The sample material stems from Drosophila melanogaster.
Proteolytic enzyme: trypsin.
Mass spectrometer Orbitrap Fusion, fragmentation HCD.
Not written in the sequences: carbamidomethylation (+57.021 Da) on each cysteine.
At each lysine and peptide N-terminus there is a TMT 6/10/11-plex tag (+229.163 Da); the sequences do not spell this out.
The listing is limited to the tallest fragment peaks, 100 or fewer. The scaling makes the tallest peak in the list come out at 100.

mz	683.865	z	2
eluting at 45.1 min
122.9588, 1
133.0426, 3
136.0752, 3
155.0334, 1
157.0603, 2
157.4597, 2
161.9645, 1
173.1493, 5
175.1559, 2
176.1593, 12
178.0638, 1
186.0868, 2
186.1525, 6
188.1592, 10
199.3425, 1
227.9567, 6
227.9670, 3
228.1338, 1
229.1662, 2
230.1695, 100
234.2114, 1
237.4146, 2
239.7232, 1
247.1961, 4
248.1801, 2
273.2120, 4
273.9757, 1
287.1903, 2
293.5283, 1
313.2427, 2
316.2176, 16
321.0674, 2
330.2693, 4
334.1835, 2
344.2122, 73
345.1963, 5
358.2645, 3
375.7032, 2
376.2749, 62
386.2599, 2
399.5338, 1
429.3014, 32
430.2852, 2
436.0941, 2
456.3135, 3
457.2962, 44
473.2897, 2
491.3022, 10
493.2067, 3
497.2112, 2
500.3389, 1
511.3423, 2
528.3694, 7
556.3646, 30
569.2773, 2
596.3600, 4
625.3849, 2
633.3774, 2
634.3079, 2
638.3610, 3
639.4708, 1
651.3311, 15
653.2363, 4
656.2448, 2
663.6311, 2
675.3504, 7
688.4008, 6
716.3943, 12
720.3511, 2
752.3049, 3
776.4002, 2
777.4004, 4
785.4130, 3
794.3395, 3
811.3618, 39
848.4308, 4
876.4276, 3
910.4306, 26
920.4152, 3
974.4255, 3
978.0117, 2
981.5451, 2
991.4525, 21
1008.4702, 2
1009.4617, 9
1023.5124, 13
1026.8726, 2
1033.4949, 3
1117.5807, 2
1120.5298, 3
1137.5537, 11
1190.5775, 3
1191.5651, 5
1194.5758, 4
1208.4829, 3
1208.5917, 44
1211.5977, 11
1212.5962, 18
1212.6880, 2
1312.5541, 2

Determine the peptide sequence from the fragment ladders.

In neutral form, the 2+ precursor at m/z 683.865 has a mass of 1365.715 Da.

y series (read from the C-terminus; start 19.018, water plus a proton):
y1 376.2749: +357.2571 = K(+229.16)
y2 491.3022: +115.0273 = D
y3 651.3311: +160.0289 = C(+57.02)
y4 811.3618: +160.0307 = C(+57.02)
y5 910.4306: +99.0688 = V
y6 1023.5124: +113.0818 = L/I
Between the last y ion and the whole peptide (MH+): 343.21 = N with the terminal +229.16

b-ion series, N-terminus onward, starting at 1.007 (a proton):
b1 344.2122: +343.2049 = N with the terminal +229.16
b2 457.2962: +113.0840 = L/I
b3 556.3646: +99.0684 = V
b4 716.3943: +160.0297 = C(+57.02)
b5 876.4276: +160.0333 = C(+57.02)
b6 991.4525: +115.0249 = D
From the final b ion to the whole peptide (MH+ minus water): 357.26 = K(+229.16)

Assigned peptide NIVCCDK, theoretical mass 1365.715 Da. The ladders do not distinguish L from I.

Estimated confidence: 99%
Interpreted peaks: 133.0426 (immonium C(cam)), 230.1695 (whole tag), 316.2176 (a(1)), 321.0674 (internal CC), 344.2122 (b(1)), 358.2645 (y(1)-H2O), 376.2749 (y(1)), 429.3014 (a(2)), 436.0941 (internal CCD), 457.2962 (b(2)), 473.2897 (y(2)-H2O), 491.3022 (y(2)), 528.3694 (a(3)), 556.3646 (b(3)), 634.3079 (y(3)-NH3), 651.3311 (y(3)), 675.3504 (precursor-NH3++), 688.4008 (a(4)), 716.3943 (b(4)), 794.3395 (y(4)-NH3), 811.3618 (y(4)), 848.4308 (a(5)), 876.4276 (b(5)), 910.4306 (y(5)), 974.4255 (b(6)-NH3), 991.4525 (b(6)), 1023.5124 (y(6))